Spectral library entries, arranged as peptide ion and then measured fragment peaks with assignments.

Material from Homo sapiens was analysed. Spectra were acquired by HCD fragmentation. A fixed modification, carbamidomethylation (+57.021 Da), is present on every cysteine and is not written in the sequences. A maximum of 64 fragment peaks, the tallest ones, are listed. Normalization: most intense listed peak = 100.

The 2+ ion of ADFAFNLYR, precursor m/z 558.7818
110.073	1	?
120.082	94	imm(F)
129.103	2	?
136.077	4	imm(Y)
141.058	1	?
141.067	10	?
148.740	1	?
157.837	1	?
159.078	8	a2
175.120	14	y1
187.073	11	b2
191.119	15	int(FA-28)
219.115	13	int(FA)
233.166	2	?
235.110	10	int(DF-28)
262.120	4	int(FN)
263.104	4	int(DF)
273.087	2	?
288.137	8	?
289.120	2	?
316.132	3	b3-18
321.158	6	y2-17
322.252	2	?
333.158	3	int(AFN)
334.142	23	b3
338.186	13	y2
359.175	4	?
375.206	3	int(FNL)
451.271	13	y3
548.290	7	y4-17
565.315	35	y4
680.117	2	?
695.353	4	y5-17
712.382	100	y5
783.419	76	y6
930.495	33	y7
986.661	3	?
1045.515	3	y8
Confidence in the match: 0.99

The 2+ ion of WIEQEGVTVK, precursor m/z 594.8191
101.072	2	imm(Q)
102.056	3	imm(E)
110.072	2	?
120.081	3	?
129.103	6	y1-18
130.066	11	?
130.087	6	y1-17
132.082	13	?
136.076	8	?
141.103	4	?
144.082	2	?
147.114	12	y1
159.092	48	imm(W)
170.061	26	?
173.129	3	int(VT-28)
187.088	14	?
198.129	2	?
200.144	14	?
201.124	4	int(VT)
210.128	2	?
214.087	2	?
227.155	10	?
235.145	3	?
240.099	6	int(EQ-18)
240.135	2	int(GVT-18)
243.135	3	int(IE)
246.183	5	y2
255.150	41	?
258.110	4	int(EQ)
258.147	3	int(GVT)
272.177	100	a2
273.161	2	?
283.146	11	?
300.172	11	b2
315.132	2	int(QEG)
347.230	19	y3
366.182	2	?
369.178	4	?
384.193	2	?
412.189	4	?
426.163	4	?
429.214	4	b3
446.300	3	y4
468.249	2	?
480.209	3	?
497.237	3	?
503.321	15	y5
525.234	2	?
572.309	2	?
586.305	5	precursor-17^2
608.272	3	?
614.355	2	y6-18
626.281	6	?
632.365	12	y6
644.294	2	?
725.352	2	?
726.381	2	?
742.414	3	y7-18
743.403	7	y7-17
760.424	15	y7
854.429	3	?
871.456	16	y8-18
889.467	68	y8
1002.552	27	y9
Confidence in the match: 0.99

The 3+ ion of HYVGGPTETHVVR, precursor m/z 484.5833
110.071	100	imm(H)
111.044	8	?
114.581	8	?
129.054	9	?
136.075	17	imm(Y)
137.754	9	?
157.881	10	?
175.117	18	y1
175.537	12	?
182.011	12	?
182.499	11	?
195.403	13	?
255.019	13	?
255.660	18	y4^2
272.169	22	?
273.134	59	a2
278.288	14	?
301.128	66	b2
303.261	14	?
323.852	13	?
373.253	23	y3
382.186	20	b3-18
386.968	26	?
453.975	94	?
455.974	20	?
496.011	15	?
496.992	31	?
498.267	23	y9^2
510.313	36	y4
511.309	18	?
514.237	22	b5
526.776	32	y10^2
540.251	17	b10^2
576.310	21	y11^2
576.808	21	y11^2 iso1
604.654	18	?
611.359	62	y5
740.410	18	y6
841.459	26	y7
938.512	17	y8
1347.964	23	?
Confidence in the match: 0.99